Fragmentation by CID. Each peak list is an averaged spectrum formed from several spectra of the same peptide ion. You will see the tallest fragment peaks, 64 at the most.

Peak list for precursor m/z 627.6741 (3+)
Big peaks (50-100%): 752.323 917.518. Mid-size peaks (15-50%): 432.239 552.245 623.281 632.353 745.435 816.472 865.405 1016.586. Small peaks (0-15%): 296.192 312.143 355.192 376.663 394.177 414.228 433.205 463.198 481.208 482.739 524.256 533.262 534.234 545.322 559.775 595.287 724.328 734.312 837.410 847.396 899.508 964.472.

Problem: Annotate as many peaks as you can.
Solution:
432.239	y4
545.322	y5
632.353	y6
745.435	y7
816.472	y8
917.518	y9
1016.586	y10
394.177	b5
481.208	b6
552.245	b7
623.281	b8
312.143	b8^2
752.323	b9
376.663	b9^2
865.405	b10
433.205	b10^2
964.472	b11
482.739	b11^2
533.262	b12^2
414.228	y4-H2O
899.508	y9-H2O
463.198	b6-H2O
534.234	b7-H2O
734.312	b9-H2O
847.396	b10-H2O
524.256	b12-H2O^2
559.775	b13-H2O^2
595.287	a8
724.328	a9
837.410	a10

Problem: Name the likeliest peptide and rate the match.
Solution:
* HGGAASAAELVTALSLPSTK (confidence 99%)